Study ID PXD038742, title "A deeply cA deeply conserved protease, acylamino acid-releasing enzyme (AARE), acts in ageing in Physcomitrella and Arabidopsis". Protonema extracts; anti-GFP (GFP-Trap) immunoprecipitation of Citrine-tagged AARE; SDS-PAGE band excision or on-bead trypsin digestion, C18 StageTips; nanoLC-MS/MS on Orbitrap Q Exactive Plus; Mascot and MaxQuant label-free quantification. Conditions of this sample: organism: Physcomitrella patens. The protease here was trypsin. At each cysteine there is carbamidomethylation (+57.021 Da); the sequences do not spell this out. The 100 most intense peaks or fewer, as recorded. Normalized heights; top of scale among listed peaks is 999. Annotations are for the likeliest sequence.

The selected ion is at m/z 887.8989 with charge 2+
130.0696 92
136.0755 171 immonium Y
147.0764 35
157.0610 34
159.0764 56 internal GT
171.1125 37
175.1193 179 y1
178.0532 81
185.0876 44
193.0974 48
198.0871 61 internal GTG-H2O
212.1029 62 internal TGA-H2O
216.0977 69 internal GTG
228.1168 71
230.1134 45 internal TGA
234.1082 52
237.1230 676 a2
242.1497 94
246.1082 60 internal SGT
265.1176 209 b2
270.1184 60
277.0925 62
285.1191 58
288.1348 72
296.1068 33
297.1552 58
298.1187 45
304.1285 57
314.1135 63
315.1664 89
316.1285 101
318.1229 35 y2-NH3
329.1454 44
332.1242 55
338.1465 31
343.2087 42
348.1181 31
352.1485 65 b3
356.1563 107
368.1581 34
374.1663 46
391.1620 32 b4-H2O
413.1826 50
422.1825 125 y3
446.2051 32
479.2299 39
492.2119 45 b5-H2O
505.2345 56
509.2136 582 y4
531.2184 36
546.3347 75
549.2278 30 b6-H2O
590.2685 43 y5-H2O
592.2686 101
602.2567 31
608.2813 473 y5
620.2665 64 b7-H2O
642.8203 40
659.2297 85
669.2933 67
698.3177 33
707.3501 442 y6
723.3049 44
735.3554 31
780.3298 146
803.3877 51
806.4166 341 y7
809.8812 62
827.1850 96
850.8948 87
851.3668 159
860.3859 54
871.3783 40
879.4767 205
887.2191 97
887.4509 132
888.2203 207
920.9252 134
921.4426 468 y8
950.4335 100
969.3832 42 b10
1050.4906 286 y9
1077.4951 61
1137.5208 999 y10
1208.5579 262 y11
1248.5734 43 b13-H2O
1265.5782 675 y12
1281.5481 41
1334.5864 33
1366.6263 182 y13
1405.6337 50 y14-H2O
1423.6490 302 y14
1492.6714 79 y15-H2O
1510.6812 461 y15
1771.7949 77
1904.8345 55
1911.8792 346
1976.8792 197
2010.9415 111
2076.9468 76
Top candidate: TYSGTGASEDVVVSSCR - 0.99
PTMs: only the fixed ones; Formula: C71H115N21O30S; Calculated monoisotopic mass: 1773.7839 Da; Precursor mass error: -0.4 ppm; Share of listed intensity explained: 61%; Bonds covered: 14 of 16; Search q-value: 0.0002; Precursor neutral mass: 1773.783 Da; Order not fixed by the main ion series: T1-Y2, S15-C16